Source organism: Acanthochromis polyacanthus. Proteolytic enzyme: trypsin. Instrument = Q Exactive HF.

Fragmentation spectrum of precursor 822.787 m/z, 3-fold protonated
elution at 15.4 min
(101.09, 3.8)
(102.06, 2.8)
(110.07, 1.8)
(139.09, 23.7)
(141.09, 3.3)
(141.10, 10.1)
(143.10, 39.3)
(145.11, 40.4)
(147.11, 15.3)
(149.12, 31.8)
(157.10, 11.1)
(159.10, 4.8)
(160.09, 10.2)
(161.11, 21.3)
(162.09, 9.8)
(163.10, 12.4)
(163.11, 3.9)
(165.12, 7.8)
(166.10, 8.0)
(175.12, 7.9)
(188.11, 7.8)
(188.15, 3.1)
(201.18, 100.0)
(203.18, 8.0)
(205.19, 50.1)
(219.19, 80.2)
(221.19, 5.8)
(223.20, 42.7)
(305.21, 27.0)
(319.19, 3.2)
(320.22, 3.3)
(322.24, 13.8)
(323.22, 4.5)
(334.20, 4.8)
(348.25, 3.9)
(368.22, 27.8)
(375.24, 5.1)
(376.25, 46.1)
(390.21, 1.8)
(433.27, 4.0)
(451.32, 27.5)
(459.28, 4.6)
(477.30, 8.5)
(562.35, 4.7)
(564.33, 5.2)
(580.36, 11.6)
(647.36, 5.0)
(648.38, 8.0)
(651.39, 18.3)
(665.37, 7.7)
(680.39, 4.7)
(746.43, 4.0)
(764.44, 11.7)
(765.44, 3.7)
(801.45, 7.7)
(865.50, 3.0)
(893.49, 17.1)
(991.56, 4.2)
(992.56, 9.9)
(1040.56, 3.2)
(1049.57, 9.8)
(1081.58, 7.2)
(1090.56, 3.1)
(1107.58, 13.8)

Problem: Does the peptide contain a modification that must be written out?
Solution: Modified: yes (an iTRAQ 8-plex tag on the N-terminus, oxidation on M9, an iTRAQ 8-plex tag on K11 and an iTRAQ 8-plex tag on K14).

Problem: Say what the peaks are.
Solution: immonium E (102.06), cleaved tag (305.21), a1 (348.25), b1 (376.25), y1 (451.32), b2-H2O (459.28), b2 (477.30), y2-H2O (562.35), b3 (564.33), y2 (580.36), b4-H2O (647.36), y3 (651.39), b4 (665.37), y6^2+ (680.39), b5-H2O (746.43), b5 (764.44), precursor-CH4SO^3+ (801.45), b6 (893.49), b7 (992.56), b8 (1107.58)

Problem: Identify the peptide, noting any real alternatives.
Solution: [iTRAQ8plex]-ATSTVEVDM[Oxidation]EK[iTRAQ8plex]AEK[iTRAQ8plex], probability 0.99

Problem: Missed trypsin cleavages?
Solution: 1, C-terminal to K11.